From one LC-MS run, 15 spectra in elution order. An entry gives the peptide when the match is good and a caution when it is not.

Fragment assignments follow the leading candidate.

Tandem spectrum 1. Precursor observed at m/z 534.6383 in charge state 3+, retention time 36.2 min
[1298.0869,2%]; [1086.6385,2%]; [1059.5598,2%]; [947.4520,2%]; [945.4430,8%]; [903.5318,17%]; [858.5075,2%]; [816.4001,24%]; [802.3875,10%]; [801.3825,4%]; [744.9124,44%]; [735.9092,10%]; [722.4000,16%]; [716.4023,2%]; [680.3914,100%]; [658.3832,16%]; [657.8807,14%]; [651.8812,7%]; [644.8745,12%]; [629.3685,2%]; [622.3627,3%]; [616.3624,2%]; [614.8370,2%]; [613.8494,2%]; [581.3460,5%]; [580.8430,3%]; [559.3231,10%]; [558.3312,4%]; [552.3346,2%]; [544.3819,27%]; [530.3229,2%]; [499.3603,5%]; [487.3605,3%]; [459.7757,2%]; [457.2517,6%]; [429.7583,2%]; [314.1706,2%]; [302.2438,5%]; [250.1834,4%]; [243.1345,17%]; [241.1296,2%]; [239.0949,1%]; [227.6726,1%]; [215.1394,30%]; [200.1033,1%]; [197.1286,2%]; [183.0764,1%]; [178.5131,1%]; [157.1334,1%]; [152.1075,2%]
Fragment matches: 616.3624 (y11(2+)); 644.8745 (y12(2+) +G); 680.3914 (y13(2+) +A); 744.9124 (y14(2+) +T[Formyl]); 243.1345 (b2 +LT[Formyl]); 314.1706 (b3 +A); 735.9092 (y14-H2O(2+)); 215.1394 (a2)
Putative peptide: LT[Formyl]AGNALAFLGLERK
Confidence in the match: 35%
Neutral mass: 1600.893 Da

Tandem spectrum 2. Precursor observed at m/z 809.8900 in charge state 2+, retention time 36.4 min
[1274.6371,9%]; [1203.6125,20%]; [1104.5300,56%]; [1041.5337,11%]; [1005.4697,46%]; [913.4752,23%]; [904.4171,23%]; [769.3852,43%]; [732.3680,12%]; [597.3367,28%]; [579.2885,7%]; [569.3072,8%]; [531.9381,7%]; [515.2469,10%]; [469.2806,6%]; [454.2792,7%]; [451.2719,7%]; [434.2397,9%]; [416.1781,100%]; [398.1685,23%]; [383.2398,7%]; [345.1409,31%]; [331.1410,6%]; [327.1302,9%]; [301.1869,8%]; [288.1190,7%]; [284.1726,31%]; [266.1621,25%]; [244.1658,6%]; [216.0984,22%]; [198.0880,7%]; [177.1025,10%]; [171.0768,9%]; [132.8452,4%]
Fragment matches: 284.1726 (y2 +HK); 383.2398 (y3 +V); 454.2792 (y4 +A); 569.3072 (y5 +D); 732.3680 (y6 +Y); 904.4171 (y8 +GD); 1005.4697 (y9 +T); 1104.5300 (y10 +V); 1203.6125 (y11 +V); 1274.6371 (y12 +A); 216.0984 (b2 +[Carbamidomethyl]-AS); 345.1409 (b3 +E); 416.1781 (b4 +A); 515.2469 (b5 +V); 266.1621 (y2-H2O); 198.0880 (b2-H2O); 327.1302 (b3-H2O); 398.1685 (b4-H2O); 288.1190 (internal SEA)
Putative peptide: [Carbamidomethyl]-ASEAVVTGDYDAVHK
Confidence in the match: 70%
Neutral mass: 1617.765 Da

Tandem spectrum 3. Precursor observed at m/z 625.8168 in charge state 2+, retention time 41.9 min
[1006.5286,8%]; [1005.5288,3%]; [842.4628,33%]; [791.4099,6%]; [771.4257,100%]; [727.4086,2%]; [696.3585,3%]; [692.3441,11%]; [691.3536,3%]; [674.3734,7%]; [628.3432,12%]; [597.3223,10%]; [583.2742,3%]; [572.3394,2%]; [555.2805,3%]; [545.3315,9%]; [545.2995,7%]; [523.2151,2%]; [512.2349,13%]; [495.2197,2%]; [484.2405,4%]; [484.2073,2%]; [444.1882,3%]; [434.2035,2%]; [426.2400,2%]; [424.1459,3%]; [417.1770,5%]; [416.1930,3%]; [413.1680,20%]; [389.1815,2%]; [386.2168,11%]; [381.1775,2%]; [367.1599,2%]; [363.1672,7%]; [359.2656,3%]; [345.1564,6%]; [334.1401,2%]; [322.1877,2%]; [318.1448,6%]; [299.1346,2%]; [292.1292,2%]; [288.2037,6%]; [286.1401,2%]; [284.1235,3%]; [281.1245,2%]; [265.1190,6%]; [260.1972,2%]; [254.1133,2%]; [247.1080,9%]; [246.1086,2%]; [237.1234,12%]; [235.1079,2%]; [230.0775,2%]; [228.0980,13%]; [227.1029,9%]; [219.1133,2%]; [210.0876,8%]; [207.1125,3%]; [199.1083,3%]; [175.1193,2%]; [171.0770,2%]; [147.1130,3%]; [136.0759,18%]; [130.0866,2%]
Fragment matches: 147.1130 (y1 +K); 260.1972 (y2 +L); 359.2656 (y3 +V); 545.3315 (y5 +GE); 674.3734 (y6 +E); 771.4257 (y7 +P); 386.2168 (y7(2+)); 842.4628 (y8 +A); 1005.5288 (y9 +Y); 246.1086 (b3 +GST); 130.0866 (y1-NH3); 228.0980 (b3-H2O); 199.1083 (internal PE-CO); 207.1125 (internal YA-CO); 227.1029 (internal PE); 235.1079 (internal YA); 237.1234 (internal TY-CO); 247.1080 (internal TY-H2O); 265.1190 (internal TY); 284.1235 (internal PEG); 286.1401 (internal GEV); 413.1680 (internal PEGE); 512.2349 (internal PEGEV); 136.0759 (Imm-Y)
Putative peptide: GSTYAPEGEVLK
Confidence in the match: 99%
Bonds covered: 8 of 11 | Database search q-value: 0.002 | Neutral mass: 1249.619 Da

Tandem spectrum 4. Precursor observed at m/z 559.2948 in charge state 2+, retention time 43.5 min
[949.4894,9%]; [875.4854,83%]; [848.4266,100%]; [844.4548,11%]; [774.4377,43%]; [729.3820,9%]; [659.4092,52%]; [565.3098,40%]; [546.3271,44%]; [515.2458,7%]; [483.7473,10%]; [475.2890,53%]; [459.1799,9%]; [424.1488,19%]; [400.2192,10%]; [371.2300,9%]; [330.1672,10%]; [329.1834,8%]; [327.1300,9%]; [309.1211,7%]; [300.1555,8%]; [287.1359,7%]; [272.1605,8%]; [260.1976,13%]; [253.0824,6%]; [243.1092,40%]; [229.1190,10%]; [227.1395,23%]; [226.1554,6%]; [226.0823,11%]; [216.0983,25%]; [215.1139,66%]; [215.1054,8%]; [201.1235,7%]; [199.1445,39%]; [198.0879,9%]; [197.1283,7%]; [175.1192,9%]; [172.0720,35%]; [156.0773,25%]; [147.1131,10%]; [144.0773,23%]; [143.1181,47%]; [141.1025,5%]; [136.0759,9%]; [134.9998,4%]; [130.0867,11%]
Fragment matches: 147.1131 (y1 +K); 260.1976 (y2 +I); 475.2890 (y4 +SQ); 546.3271 (y5 +A); 659.4092 (y6 +I); 774.4377 (y7 +D); 875.4854 (y8 +T); 172.0720 (b1 +[Carbamidomethyl]-N); 243.1092 (b2 +A); 459.1799 (b4 +TD); 130.0867 (y1-NH3); 371.2300 (y3-NH3); 226.0823 (b2-NH3); 327.1300 (b3-NH3); 144.0773 (a1); 215.1139 (a2); 198.0879 (internal SQ-H2O); 201.1235 (internal DI-CO); 216.0983 (internal SQ); 229.1190 (internal DI); 272.1605 (internal IAS); 287.1359 (internal ASQ); 300.1555 (internal DIA); 329.1834 (internal SQI); 330.1672 (internal TDI); 400.2192 (internal IASQ)
Putative peptide: [Carbamidomethyl]-NATDIASQIK
Confidence in the match: 85%
Bonds covered: 8 of 9 | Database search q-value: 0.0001 | Neutral mass: 1116.575 Da

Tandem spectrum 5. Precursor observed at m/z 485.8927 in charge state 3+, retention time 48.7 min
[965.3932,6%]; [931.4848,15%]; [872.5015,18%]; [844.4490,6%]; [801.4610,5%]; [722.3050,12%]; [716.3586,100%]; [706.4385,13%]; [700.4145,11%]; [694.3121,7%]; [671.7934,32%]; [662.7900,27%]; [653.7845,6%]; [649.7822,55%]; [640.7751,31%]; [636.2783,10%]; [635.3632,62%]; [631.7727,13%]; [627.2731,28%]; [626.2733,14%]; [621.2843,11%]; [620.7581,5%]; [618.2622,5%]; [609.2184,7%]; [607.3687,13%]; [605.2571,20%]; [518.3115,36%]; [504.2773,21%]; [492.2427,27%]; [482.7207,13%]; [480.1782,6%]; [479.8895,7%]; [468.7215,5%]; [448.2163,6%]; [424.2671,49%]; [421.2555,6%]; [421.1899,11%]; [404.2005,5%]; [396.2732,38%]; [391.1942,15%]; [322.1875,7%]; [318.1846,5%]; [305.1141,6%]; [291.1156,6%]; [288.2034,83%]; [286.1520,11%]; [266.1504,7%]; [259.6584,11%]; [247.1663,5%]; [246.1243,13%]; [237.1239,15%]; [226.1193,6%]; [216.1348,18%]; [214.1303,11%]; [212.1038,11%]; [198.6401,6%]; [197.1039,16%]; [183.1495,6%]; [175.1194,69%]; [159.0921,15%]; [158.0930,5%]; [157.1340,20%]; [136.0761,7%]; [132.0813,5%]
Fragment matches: 175.1194 (y1 +R); 391.1942 (y3 +SE); 492.2427 (y4 +T); 621.2843 (y5 +E); 636.2783 (y10(2+)); 671.7934 (y11(2+) +A); 480.1782 (b4); 609.2184 (b5 +E); 722.3050 (b6 +L); 158.0930 (y1-NH3); 286.1520 (y2-H2O); 716.3586 (y6-H2O); 627.2731 (y10-H2O(2+)); 662.7900 (y11-H2O(2+)); 157.1340 (a2); 694.3121 (a6); 479.8895 (prec-H2O(3+))
Putative peptide: LAEQELIETSER + a calcium ion in place of two protons (+37.947 Da) (site open)
Confidence in the match: 90%
Neutral mass: 1454.656 Da

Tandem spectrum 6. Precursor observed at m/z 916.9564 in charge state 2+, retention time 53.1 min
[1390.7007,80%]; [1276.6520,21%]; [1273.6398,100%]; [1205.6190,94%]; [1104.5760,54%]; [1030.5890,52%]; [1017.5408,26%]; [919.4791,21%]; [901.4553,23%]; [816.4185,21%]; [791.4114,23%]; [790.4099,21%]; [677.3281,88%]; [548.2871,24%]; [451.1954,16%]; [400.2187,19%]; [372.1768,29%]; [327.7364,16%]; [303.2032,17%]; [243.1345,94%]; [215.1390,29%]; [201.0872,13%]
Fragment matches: 303.2032 (y2 +K[Formyl]K); 548.2871 (y4 +MN); 677.3281 (y5 +E); 790.4099 (y6 +I); 1017.5408 (y8 +VQ); 1104.5760 (y9 +S); 1205.6190 (y10 +T); 1276.6520 (y11 +A); 1390.7007 (y13 +GG); 243.1345 (b2 +LE); 372.1768 (b3 +E); 400.2187 (y3-NH3); 215.1390 (a2); 201.0872 (internal EA)
Putative peptide: LEEAGGATSVQIEMNK[Formyl]K
Confidence in the match: 90%
Bonds covered: 11 of 16 | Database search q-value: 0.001 | Neutral mass: 1831.898 Da

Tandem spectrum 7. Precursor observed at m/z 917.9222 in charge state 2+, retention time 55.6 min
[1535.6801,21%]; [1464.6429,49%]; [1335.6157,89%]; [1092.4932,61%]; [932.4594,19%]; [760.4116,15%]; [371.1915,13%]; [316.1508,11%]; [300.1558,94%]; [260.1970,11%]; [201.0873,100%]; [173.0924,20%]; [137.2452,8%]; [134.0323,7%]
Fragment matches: 260.1970 (y2 +LK); 760.4116 (y6); 932.4594 (y8 +GD); 1092.4932 (y9 +C[Carbamidomethyl]); 1335.6157 (y11 +SK[Formyl]); 1464.6429 (y12 +E); 1535.6801 (y13 +A); 201.0873 (b2 +AE); 300.1558 (b3 +V); 371.1915 (b4 +A); 173.0924 (a2)
Putative peptide: AEVAESK[Formyl]C[Carbamidomethyl]GDLEEELK
Confidence in the match: 85%
Bonds covered: 8 of 15 | Neutral mass: 1833.830 Da

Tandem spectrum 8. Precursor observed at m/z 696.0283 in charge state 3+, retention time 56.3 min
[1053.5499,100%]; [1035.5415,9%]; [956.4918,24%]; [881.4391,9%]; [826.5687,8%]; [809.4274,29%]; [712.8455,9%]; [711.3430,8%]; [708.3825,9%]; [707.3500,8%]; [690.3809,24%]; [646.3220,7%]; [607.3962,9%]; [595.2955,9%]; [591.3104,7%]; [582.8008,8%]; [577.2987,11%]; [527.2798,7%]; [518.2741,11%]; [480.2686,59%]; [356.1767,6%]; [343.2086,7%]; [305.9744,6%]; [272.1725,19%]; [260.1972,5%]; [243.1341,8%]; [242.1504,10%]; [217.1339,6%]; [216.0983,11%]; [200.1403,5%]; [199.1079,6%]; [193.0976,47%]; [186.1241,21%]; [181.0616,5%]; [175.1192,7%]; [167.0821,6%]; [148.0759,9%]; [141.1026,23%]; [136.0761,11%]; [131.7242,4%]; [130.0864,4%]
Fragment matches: 175.1192 (y1 +R); 272.1725 (y2 +P); 343.2086 (y3 +A); 480.2686 (y4 +H); 595.2955 (y5 +D); 708.3825 (y6 +L); 809.4274 (y7 +T); 956.4918 (y8 +F); 1053.5499 (y9 +P); 527.2798 (y9(2+)); 591.3104 (y10(2+) +Q); 186.1241 (b1 +[Carbamidomethyl]-K); 577.2987 (b4 +YEV); 690.3809 (b5 +L); 1035.5415 (y9-H2O); 518.2741 (y9-H2O(2+)); 216.0983 (internal SQ); 711.3430 (internal PFTLDH); 136.0761 (Imm-Y)
Putative peptide: [Carbamidomethyl]-KYEVLSQQPFTLDHAPR
Confidence in the match: 85%
Runners-up: K[Carbamidomethyl]YEVLSQQPFTLDHAPR [5%]
These differ only in where the modification sits.
Bonds covered: 13 of 16 | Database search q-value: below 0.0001 | Neutral mass: 2085.063 Da

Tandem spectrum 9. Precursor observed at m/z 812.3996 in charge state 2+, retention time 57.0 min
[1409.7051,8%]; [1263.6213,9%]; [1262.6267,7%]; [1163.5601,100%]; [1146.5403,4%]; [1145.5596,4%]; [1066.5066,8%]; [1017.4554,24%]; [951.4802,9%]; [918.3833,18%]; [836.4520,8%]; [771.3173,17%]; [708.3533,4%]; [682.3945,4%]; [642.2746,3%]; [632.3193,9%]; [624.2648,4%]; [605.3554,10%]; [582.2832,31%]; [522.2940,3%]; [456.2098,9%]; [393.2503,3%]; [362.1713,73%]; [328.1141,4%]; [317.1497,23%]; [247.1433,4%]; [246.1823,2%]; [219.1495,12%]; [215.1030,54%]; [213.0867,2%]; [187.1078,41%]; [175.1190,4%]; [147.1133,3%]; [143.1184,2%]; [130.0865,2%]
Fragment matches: 147.1133 (y1 +K); 246.1823 (y2 +V); 393.2503 (y3 +F); 522.2940 (y4 +E); 708.3533 (y5 +E[Carbamidomethyl]); 836.4520 (y6 +K); 951.4802 (y7 +D); 1066.5066 (y8 +D); 1163.5601 (y9 +P); 582.2832 (y9(2+)); 1262.6267 (y10 +V); 1409.7051 (y11 +F); 215.1030 (b2 +DV); 362.1713 (b3 +F); 130.0865 (y1-NH3); 1145.5596 (y9-H2O); 1146.5403 (y9-NH3); 187.1078 (a2); 213.0867 (internal PD); 219.1495 (internal VF-CO); 247.1433 (internal VF); 328.1141 (internal PDD); 456.2098 (internal PDDK); 642.2746 (internal PDDKE[Carbamidomethyl]); 771.3173 (internal PDDKE[Carbamidomethyl]E); 1263.6213 (y10 13C)
Putative peptide: DVFVPDDKE[Carbamidomethyl]EFVK
Confidence in the match: 65%
Neutral mass: 1622.785 Da

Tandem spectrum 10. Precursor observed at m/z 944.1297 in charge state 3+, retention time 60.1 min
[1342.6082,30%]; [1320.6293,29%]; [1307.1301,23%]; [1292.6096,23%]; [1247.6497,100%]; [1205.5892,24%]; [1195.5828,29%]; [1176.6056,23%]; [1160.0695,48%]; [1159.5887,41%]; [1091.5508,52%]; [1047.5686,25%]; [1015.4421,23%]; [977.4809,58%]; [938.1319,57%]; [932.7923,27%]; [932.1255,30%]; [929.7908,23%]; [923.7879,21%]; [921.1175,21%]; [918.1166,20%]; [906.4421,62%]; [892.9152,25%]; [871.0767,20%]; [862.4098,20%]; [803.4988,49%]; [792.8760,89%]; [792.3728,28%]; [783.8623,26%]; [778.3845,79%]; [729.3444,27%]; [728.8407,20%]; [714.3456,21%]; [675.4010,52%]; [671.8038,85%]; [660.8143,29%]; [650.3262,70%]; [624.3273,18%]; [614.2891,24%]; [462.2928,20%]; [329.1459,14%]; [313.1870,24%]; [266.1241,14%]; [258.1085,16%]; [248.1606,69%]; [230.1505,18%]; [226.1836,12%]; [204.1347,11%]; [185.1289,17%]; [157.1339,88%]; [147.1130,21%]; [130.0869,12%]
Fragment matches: 147.1130 (y1 +K); 248.1606 (y2 +T); 462.2928 (y4 +TL); 675.4010 (y6 +VN); 803.4988 (y7 +K); 1047.5686 (y9 +ED); 1176.6056 (y10 +E); 1247.6497 (y11 +A); 624.3273 (y11(2+)); 185.1289 (b2 +AL); 313.1870 (b3 +Q); 650.3262 (b6 +EAH); 778.3845 (b7 +Q); 906.4421 (b8 +Q); 977.4809 (b9 +A); 614.2891 (b11(2+) +LD[Cation:Na]); 1342.6082 (b12 +D); 671.8038 (b12(2+)); 792.3728 (b14(2+) +LQ); 130.0869 (y1-NH3); 230.1505 (y2-H2O); 1159.5887 (y10-NH3); 862.4098 (y15-NH3(2+)); 783.8623 (b14-NH3(2+)); 157.1339 (a2); 938.1319 (prec-H2O(3+)); 258.1085 (internal QE); 266.1241 (internal HQ); 329.1459 (internal QEA)
Putative peptide: ALQEAHQQALDDLQAEEDKVNTLTK and a sodium ion in place of a proton (+21.982 Da), position not fixed by the fragments
Confidence in the match: 90%
Neutral mass: 2829.367 Da

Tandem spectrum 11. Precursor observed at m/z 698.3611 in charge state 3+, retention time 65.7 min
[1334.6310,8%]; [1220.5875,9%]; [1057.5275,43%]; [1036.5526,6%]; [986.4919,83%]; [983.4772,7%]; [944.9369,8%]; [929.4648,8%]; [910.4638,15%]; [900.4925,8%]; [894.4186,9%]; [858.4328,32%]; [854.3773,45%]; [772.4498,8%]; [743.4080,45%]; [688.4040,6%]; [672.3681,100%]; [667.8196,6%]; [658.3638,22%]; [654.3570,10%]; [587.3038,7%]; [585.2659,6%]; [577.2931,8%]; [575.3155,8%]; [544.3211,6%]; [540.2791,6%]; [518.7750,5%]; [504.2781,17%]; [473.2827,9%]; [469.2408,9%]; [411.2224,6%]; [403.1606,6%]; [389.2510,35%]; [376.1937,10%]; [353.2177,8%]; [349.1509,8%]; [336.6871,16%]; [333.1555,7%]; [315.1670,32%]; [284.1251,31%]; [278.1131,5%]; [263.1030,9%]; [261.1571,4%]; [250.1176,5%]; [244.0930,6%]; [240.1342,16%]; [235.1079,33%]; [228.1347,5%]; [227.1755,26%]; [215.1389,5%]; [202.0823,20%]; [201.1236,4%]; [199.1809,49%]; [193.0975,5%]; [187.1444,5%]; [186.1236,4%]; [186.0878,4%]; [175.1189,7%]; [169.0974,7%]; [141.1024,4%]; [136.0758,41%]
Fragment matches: 389.2510 (y3 +K[Carbamidomethyl]GK); 504.2781 (y4 +D); 575.3155 (y5 +A); 672.3681 (y6 +P); 336.6871 (y6(2+)); 743.4080 (y7 +A); 858.4328 (y8 +D); 929.4648 (y9 +A); 986.4919 (y10 +G); 1057.5275 (y11 +A); 1220.5875 (y12 +Y); 1334.6310 (y13 +N); 667.8196 (y13(2+)); 227.1755 (b2 +LL); 688.4040 (b6); 1036.5526 (b9 +ANY); 186.1236 (y2-H2O); 654.3570 (y6-H2O); 411.2224 (b4-NH3); 199.1809 (a2); 141.1024 (internal AP-CO); 169.0974 (internal AP); 186.0878 (internal AN); 201.1236 (internal LS); 202.0823 (internal SN); 228.1347 (internal NL); 235.1079 (internal YA); 240.1342 (internal APA); 244.0930 (internal GAD); 250.1176 (internal NY-CO); 278.1131 (internal NY); 284.1251 (internal DAP); 315.1670 (internal LSN); 333.1555 (internal FAN); 349.1509 (internal ANY); 469.2408 (internal PADK[Carbamidomethyl]); 136.0758 (Imm-Y)
Putative peptide: LLSNLFANYAGADAPADK[Carbamidomethyl]GK
Confidence in the match: 40%
Runners-up: LLSNLFANYAGADAPADKGK[Carbamidomethyl] [30%]
These differ only in where the modification sits.
Neutral mass: 2092.061 Da

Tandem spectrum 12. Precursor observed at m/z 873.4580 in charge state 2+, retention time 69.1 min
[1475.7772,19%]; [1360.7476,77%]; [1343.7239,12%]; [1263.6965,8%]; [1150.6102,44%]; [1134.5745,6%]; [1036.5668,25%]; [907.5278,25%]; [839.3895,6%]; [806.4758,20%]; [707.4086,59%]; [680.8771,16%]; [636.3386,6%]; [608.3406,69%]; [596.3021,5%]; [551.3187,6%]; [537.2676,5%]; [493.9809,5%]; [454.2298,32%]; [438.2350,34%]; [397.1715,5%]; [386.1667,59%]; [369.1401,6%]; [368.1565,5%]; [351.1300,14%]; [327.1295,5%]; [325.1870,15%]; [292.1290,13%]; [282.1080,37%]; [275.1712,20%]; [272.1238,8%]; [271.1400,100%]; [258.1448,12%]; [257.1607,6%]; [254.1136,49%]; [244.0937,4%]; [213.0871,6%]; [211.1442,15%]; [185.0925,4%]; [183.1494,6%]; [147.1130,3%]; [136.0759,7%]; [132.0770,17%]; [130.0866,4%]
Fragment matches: 147.1130 (y1 +K); 275.1712 (y2 +Q); 438.2350 (y3 +Y); 551.3187 (y4 +L); 608.3406 (y5 +G); 707.4086 (y6 +V); 806.4758 (y7 +V); 907.5278 (y8 +T); 1036.5668 (y9 +E); 1150.6102 (y10 +N); 1263.6965 (y11 +L); 1360.7476 (y12 +P); 680.8771 (y12(2+)); 1475.7772 (y13 +D); 271.1400 (b2 +NK[Formyl]); 386.1667 (b3 +D); 596.3021 (b5 +PL); 839.3895 (b7 +NE); 130.0866 (y1-NH3); 257.1607 (y2-H2O); 258.1448 (y2-NH3); 1343.7239 (y12-NH3); 254.1136 (b2-NH3); 368.1565 (b3-H2O); 369.1401 (b3-NH3); 183.1494 (internal PL-CO); 185.0925 (internal DP-CO); 211.1442 (internal PL); 213.0871 (internal DP); 244.0937 (internal NE); 272.1238 (internal K[Formyl]D); 292.1290 (internal YQ); 325.1870 (internal PLN); 454.2298 (internal PLNE); 136.0759 (Imm-Y)
Putative peptide: NK[Formyl]DPLNETVVGLYQK
Confidence in the match: 65%
Runners-up: [Formyl]-NKDPLNETVVGLYQK [20%]
These differ only in where the modification sits.
Neutral mass: 1744.901 Da

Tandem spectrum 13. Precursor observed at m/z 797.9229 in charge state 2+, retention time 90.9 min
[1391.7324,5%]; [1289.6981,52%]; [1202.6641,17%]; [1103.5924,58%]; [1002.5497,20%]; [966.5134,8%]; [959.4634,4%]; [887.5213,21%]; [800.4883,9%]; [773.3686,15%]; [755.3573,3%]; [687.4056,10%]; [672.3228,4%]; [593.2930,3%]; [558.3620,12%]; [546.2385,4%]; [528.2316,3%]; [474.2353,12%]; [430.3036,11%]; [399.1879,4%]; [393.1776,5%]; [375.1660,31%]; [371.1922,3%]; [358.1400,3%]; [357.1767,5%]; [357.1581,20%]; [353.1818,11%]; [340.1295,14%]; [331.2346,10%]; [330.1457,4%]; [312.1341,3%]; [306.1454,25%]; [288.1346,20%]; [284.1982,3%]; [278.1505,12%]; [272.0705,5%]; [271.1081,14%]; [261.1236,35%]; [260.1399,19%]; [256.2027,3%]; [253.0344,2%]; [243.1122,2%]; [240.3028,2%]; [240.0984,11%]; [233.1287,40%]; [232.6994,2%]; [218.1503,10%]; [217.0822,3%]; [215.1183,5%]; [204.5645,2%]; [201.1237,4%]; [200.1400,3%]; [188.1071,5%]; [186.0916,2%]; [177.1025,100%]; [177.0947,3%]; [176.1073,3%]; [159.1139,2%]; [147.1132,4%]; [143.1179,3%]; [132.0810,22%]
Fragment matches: 147.1132 (y1 +K); 218.1503 (y2 +A); 331.2346 (y3 +L); 430.3036 (y4 +V); 558.3620 (y5 +Q); 687.4056 (y6 +E); 800.4883 (y7 +L); 887.5213 (y8 +S); 1002.5497 (y9 +D); 1103.5924 (y10 +T); 1202.6641 (y11 +V); 1289.6981 (y12 +S); 306.1454 (b2 +[Carbamidomethyl]-FT); 393.1776 (b3 +S); 593.2930 (b5 +VT); 200.1400 (y2-H2O); 201.1237 (y2-NH3); 288.1346 (b2-H2O); 375.1660 (b3-H2O); 474.2353 (b4-H2O); 177.1025 (a1); 278.1505 (a2); 217.0822 (internal TD); 284.1982 (internal VLA); 353.1818 (internal LEQ-H2O); 357.1767 (internal EQV); 371.1922 (internal LEQ)
Putative peptide: [Carbamidomethyl]-FTSVTDSLEQVLAK
Confidence in the match: 70%
Neutral mass: 1593.831 Da

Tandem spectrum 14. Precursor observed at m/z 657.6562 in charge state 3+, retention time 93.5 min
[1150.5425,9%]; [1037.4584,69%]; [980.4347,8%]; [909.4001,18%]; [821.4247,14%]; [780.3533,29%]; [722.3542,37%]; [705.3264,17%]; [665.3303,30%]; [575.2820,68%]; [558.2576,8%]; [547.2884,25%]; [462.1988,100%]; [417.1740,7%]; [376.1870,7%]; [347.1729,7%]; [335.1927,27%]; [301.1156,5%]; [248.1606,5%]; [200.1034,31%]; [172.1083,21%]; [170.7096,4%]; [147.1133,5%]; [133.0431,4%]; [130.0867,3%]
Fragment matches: 147.1133 (y1 +K); 248.1606 (y2 +T); 335.1927 (y3 +S); 665.3303 (y6 +GC[Carbamidomethyl]I); 780.3533 (y7 +D); 909.4001 (y8 +E); 980.4347 (y9 +A); 1037.4584 (y10 +G); 1150.5425 (y11 +L); 200.1034 (b2 +[Carbamidomethyl]-AA); 347.1729 (b3 +F); 462.1988 (b4 +D); 575.2820 (b5 +I); 722.3542 (b6 +F); 821.4247 (b7 +V); 130.0867 (y1-NH3); 172.1083 (a2); 547.2884 (a5); 376.1870 (internal FDI); 133.0431 (Imm-C(cam))
Putative peptide: [Carbamidomethyl]-AAFDIFVLGAEDGC[Carbamidomethyl]ISTK
Confidence in the match: 75%
Neutral mass: 1969.947 Da

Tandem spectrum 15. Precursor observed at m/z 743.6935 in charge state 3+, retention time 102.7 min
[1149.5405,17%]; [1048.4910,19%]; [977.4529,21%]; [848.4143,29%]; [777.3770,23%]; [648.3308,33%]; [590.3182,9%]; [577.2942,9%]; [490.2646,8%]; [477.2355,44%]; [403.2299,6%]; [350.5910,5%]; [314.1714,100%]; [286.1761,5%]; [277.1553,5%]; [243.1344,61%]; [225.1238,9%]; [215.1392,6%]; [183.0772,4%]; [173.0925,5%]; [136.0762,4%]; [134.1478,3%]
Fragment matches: 403.2299 (y5); 490.2646 (y6 +S); 577.2942 (y7 +S); 648.3308 (y8 +A); 777.3770 (y9 +E); 848.4143 (y10 +A); 977.4529 (y11 +E); 1048.4910 (y12 +A); 1149.5405 (y13 +T); 243.1344 (b2 +[Formyl]-TL); 314.1714 (b3 +A); 477.2355 (b4 +Y); 590.3182 (b5 +L); 225.1238 (b2-H2O); 215.1392 (a2); 286.1761 (a3); 173.0925 (internal TA); 277.1553 (internal YL); 136.0762 (Imm-Y)
Putative peptide: [Formyl]-TLAYLFSGAQTAEAEASSGGAAK
Confidence in the match: 90%
Bonds covered: 13 of 22 | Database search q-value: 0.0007 | Neutral mass: 2228.059 Da

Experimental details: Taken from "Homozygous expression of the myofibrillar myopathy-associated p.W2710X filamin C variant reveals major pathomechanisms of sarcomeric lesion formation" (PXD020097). Sample from Mus musculus. The sample: material: soleus muscle fiber sarcoplasm, laser-microdissected; extract: tryptic digest. Proteolytic enzyme: trypsin. Instrument = Q Exactive.